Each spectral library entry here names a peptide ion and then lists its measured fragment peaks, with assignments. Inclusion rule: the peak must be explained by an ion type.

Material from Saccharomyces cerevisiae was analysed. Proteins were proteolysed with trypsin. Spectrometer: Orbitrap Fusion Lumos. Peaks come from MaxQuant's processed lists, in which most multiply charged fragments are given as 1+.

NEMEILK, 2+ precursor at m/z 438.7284
215.139	8	internal-EI-CO
216.098	56	a2
226.082	22	b2-H2O
227.066	9	b2-NH3
233.095	6	internal-EM-CO
242.186	10	y2-H2O
243.080	7	internal-EM-H2O
243.134	16	internal-EI
244.093	20	b2
260.197	92	y2
261.091	47	internal-EM
372.123	9	internal-EME-H2O
373.282	39	y3
374.175	43	internal-MEI
390.134	8	internal-EME
484.313	42	y4-H2O
487.150	6	b4-NH3
502.324	100	y4
503.215	4	internal-EMEI
504.176	5	b4
633.365	91	y5
744.396	13	y6-H2O
762.407	24	y6
Probability: 98%

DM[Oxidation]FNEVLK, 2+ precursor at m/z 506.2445
199.071	18	b2-CH4SO
242.187	4	y2-H2O
260.197	22	y2
263.070	27	b2
343.162	10	internal-NEV
346.140	2	b3-CH4SO
359.266	10	y3
391.162	19	internal-FNE
410.138	2	b3
456.242	2	internal-NEVL
470.298	3	y4-H2O
488.309	8	y4
490.231	13	internal-FNEV
524.182	2	b4
585.326	3	y5-NH3
589.227	6	b5-CH4SO
602.352	30	y5
653.226	4	b5
688.295	9	b6-CH4SO
732.395	2	y6-NH3
749.421	100	y6
801.378	3	b7-CH4SO
832.459	10	y7-CH4SO
Probability: 99%

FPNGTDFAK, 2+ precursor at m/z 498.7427
184.108	3	internal-PN-CO
200.139	4	y2-H2O
201.124	4	y2-NH3
212.103	8	internal-PN
217.134	14	a2
218.150	8	y2
245.129	8	b2
365.219	11	y3
416.696	16	y8-NH3++
480.245	5	y4
485.200	7	internal-PNGTD
490.234	3	p-NH3++
632.269	7	b6
638.315	26	y6
734.348	3	y7-H2O
735.333	12	y7-NH3
752.358	63	y7
849.411	100	y8
996.480	14	p
Probability: 99%

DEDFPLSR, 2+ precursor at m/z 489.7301
183.113	3	internal-LS-H2O
183.149	5	internal-PL-CO
201.123	10	internal-LS
211.145	4	internal-PL
217.082	49	a2
227.066	4	b2-H2O
235.108	7	internal-DF-CO
236.648	6	y4++
245.077	39	b2
245.127	2	y2-NH3
262.151	10	y2
263.103	5	internal-DF
342.094	9	b3-H2O
360.105	39	b3
360.156	2	internal-DFP
375.236	8	y3
454.275	3	y4-H2O
455.262	8	y4-NH3
472.288	100	y4
619.357	51	y5
716.373	4	y6-H2O
734.384	62	y6
Probability: 99%

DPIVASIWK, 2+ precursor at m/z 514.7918
185.092	40	a2
213.087	37	b2
298.176	7	a3
310.214	7	internal-PIV
316.166	7	y2-NH3
326.171	31	b3
333.191	47	y2
446.278	11	y3
457.278	14	y8++
496.275	15	b5
533.307	13	y4
604.344	67	y5
703.412	100	y6
816.495	47	y7
Probability: 99%